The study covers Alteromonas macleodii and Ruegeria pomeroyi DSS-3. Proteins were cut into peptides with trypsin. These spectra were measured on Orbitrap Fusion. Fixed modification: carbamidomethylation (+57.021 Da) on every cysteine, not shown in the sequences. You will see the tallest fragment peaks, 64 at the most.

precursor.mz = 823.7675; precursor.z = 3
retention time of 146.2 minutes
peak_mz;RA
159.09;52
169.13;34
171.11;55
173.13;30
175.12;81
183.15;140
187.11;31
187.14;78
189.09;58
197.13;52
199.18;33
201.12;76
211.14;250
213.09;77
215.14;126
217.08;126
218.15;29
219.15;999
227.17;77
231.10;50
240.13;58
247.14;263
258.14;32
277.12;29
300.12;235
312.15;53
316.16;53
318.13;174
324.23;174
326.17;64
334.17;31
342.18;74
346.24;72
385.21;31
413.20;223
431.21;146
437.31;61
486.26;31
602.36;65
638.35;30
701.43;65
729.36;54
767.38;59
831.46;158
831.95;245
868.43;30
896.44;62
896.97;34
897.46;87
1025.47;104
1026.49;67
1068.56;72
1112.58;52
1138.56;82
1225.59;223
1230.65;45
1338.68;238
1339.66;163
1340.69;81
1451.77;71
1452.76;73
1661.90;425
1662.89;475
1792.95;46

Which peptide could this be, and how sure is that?
FVSETLMPLILSLEEEYEKAK
Probability: 99%
Other possibilities: none

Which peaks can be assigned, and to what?
int. PL-CO (183.15), int. VS (187.11), int. TL-CO (187.14), int. SE-CO (189.09), int. TL-H2O (197.13), int. LI-CO (199.18), y2-NH3 (201.12), int. PL (211.14), int. ET-H2O (213.09), int. TL (215.14), int. SE (217.08), y2 (218.15), a2 (219.15), int. LI (227.17), int. ET (231.10), int. EK-H2O (240.13), b2 (247.14), int. EK (258.14), int. SET-H2O (300.12), b3-H2O (316.16), int. SET (318.13), int. PLI (324.23), b3 (334.17), int. LMP (342.18), y3 (346.24), int. SETL (431.21), int. PLIL (437.31), y5 (638.35), y6 (767.38), y14++ (831.46), y14++ isotope (831.95), y7 (896.44), y15++ (896.97), y8 (1025.47), y18++ (1068.56), y9 (1138.56), y10 (1225.59), y11 (1338.68), y12 (1451.77), y14 (1661.90), y14 isotope (1662.89), y15 (1792.95)